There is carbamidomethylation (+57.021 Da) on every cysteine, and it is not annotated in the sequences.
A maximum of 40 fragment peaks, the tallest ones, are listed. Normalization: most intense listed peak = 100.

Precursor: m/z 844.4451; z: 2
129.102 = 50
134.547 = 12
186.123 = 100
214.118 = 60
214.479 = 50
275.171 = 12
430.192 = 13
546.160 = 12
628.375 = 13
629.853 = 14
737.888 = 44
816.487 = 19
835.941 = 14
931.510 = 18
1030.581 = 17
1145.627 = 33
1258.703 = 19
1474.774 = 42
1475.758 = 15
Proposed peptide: NVSEIDVDKEGVKGAK (90%)
Monoisotopic mass: 1686.8788 Da | Precursor mass error: -1.9 ppm | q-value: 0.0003 | Protein match: EF-hand domain-containing protein (DPMN_123039, A0A9D4GTP7) | Residues: 129-144 | Order taken from the database: N1-V2, S3-E4, K9-K13, G14-K16
Ion assignments:
- a_2, 186.12
- b_2, 214.12
- y_1-H2O, 129.10
- y_14++, 737.89
- y_14, 1474.77
- y_11, 1145.63
- y_12, 1258.70
- y_8, 816.49
- y_9, 931.51
- y_10, 1030.58
- precursor-NH3++, 835.94
- y_12++, 629.85
- b_4, 430.19
- y_3, 275.17

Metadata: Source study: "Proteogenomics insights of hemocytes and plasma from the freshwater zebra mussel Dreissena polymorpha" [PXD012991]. The sample was prepared from Dreissena polymorpha. Proteolytic enzyme: trypsin. Mass spectrometer used: Q Exactive.